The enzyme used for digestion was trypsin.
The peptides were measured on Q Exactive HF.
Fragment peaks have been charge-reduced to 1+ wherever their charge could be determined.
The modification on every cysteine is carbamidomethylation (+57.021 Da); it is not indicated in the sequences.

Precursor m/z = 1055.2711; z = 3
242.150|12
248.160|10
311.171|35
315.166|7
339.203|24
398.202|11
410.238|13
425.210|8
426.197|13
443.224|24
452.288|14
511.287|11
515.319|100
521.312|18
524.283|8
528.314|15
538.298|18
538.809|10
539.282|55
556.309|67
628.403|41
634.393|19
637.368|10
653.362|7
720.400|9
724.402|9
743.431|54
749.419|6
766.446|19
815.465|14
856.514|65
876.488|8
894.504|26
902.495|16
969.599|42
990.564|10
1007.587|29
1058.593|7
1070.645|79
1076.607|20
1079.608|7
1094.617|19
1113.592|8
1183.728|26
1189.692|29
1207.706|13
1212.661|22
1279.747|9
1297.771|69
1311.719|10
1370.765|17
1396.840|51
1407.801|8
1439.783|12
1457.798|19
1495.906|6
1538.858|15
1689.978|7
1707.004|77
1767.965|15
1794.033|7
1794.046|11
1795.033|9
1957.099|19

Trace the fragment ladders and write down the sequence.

Since the precursor at m/z 1055.2711 has charge 3+, its neutral mass is 3162.791 Da.

The y ladder begins at 19.018 (water plus a proton) and is read from the C-terminus:
y2 248.160: +229.142 = a gap (could be K + T, in either order)
y ion 515.319: +267.159 = a gap that this step does not resolve
y ion 628.403: +113.084 = L/I
y ion 743.431: +115.028 = D
y ion 856.514: +113.083 = L/I
y ion 969.599: +113.085 = L/I
y ion 1070.645: +101.046 = T
y ion 1183.728: +113.083 = L/I
y ion 1297.771: +114.043 = N
y ion 1396.840: +99.069 = V
y ion 1495.906: +99.066 = V
y ion 1707.004: +211.098 = a gap (could be N + P, in either order)
y ion 1794.033: +87.029 = S
y ion 1957.099: +163.066 = Y
Step from the last y ion to MH+: 1206.70 = a gap that this step does not resolve

From a start of one proton (1.007), the b ions read from the N-terminal end:
b2 242.150: +241.143 = a gap (could be L/I + Q, in either order)
b4 443.224: +201.074 = a gap (could be N + S, in either order)
b5 556.309: +113.085 = L/I
b6 653.362: +97.053 = P
b7 766.446: +113.084 = L/I
b8 894.504: +128.058 = Q
b9 1007.587: +113.083 = L/I
b10 1094.617: +87.030 = S
b11 1207.706: +113.089 = L/I
b12 1370.765: +163.059 = Y
b13 1457.798: +87.033 = S
b ion 1767.965: +310.167 = a gap that this step does not resolve

That gives [241.143 Da][201.074 Da]LPLQLSLYS[211.098 Da]VVNLTLLDL[267.159 Da][229.142 Da]; these steps do not settle the rest. I and L are not distinguished.

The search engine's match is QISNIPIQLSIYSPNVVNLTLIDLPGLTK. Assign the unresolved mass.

QI weighs 241.143, for the gap of 241.143.
SN weighs 201.075, for the gap of 201.074.
PN weighs 211.096, for the gap of 211.098.
PGL weighs 267.158, for the gap of 267.159.
TK weighs 229.143, for the gap of 229.142.
Peptide mass: 3162.790 Da (calculated).

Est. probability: 99%
Peak annotations: y5 515.319; y10 1070.645; y16 1707.004; y12 1297.771; b5 556.309; y8 856.514; b5-17 539.282; y7 743.431; y13 1396.840; y9 969.599; y6 628.403; b3-18 311.171; b11-18 1189.692; b9 1007.587; b8 894.504; y11 1183.728; b4 443.224; int. PIQ 339.203; b10-18 1076.607; b7 766.446; b13 1457.798; y18 1957.099; b10 1094.617; b5-18 538.298; b12 1370.765; b16 1767.965; a5 528.314; int. IPIQ 452.288; int. PNVV 410.238; b4-17 426.197; b11 1207.706; b2 242.150; b13-18 1439.783; int. SPNV 398.202; int. PNVVNL 637.368; b9-17 990.564; y2 248.160; y17+i 1795.033; int. PNVVN 524.283; b8-18 876.488; b4-18 425.210; y16-17 1689.978; b6 653.362; y17 1794.033; int. ISN 315.166; b7-17 749.419; y14 1495.906